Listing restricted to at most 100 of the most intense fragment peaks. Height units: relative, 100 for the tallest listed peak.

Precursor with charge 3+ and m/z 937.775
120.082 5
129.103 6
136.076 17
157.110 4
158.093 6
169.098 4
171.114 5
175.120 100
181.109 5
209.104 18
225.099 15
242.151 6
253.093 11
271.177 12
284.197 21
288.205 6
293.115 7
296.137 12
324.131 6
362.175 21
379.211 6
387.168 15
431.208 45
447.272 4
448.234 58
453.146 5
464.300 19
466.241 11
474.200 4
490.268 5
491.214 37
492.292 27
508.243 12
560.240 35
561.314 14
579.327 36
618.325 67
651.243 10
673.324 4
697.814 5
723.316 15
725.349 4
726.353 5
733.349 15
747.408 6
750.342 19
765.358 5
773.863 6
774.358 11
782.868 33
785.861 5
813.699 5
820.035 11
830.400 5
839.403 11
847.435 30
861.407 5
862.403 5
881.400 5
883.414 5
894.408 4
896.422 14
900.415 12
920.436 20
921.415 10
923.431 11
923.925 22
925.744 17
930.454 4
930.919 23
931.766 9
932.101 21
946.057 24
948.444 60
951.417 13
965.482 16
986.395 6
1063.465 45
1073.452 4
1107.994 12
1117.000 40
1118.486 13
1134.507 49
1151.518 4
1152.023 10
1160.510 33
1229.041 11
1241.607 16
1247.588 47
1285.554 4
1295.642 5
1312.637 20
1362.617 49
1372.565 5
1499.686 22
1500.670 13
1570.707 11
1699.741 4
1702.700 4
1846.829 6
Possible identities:
* IGIAHSPAW[Dioxidation]FEAHDLADSQDGASIDR (good, 90%)
Molecular formula: C121H179N35O43; Theoretical neutral mass: 2810.2896 Da; Share of listed intensity explained: 68%; Measured neutral mass: 2810.303 Da; Stretches of unproven order: I1-G2, P7-A8, G21-A22, S23-D25
Assignments:
120.08	Imm-F
157.11	y(1)-18
158.09	y(1)-17
169.10	internal-PA
171.11	b(2)
175.12	y(1)
181.11	internal-AH-28
209.10	internal-AH
225.10	internal-HS
242.15	internal-GIA
253.09	internal-HD
284.20	b(3)
296.14	internal-AHS
324.13	internal-AHD
379.21	internal-GIAH
387.17	internal-PAW[Dioxidation]
431.21	y(8)^2
464.30	a(5)
474.20	internal-SPAW[Dioxidation]
490.27	y(4)
492.29	b(5)
561.31	b(6)-18
579.33	b(6)
618.33	y(6)
725.35	b(13)^2
733.35	y(7)
747.41	b(8)
750.34	y(14)^2
773.86	b(14)-18^2
774.36	b(14)-18^2 isotope
782.87	b(14)^2
785.86	y(15)^2
830.40	b(15)-18^2
839.40	b(15)^2
861.41	y(8)
862.40	y(8) isotope
923.43	b(17)-18^2
923.93	y(17)^2
931.77	precursor-18^3
932.10	precursor-17^3
948.44	y(9)
965.48	b(9)
1063.47	y(10)
1107.99	y(20)-18^2
1117.00	y(20)^2
1134.51	y(11)
1151.52	y(21)-18^2
1152.02	y(21)-18^2 isotope
1160.51	y(21)^2
1229.04	y(22)^2
1241.61	b(11)
1247.59	y(12)
1312.64	b(12)
1362.62	y(13)
1499.69	y(14)
1570.71	y(15)
1699.74	y(16)
1846.83	y(17)

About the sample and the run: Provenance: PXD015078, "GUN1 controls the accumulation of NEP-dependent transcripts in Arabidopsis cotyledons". The specimen is from Arabidopsis thaliana. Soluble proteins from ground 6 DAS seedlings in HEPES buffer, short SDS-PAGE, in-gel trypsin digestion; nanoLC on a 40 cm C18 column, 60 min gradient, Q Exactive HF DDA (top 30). Conditions of this sample: strain: Col-0; genotype: wild type; material: seedlings (cotyledons); treatment: none (no lincomycin); time: 6 days after sowing; extract: soluble protein fraction. For digestion, trypsin was used.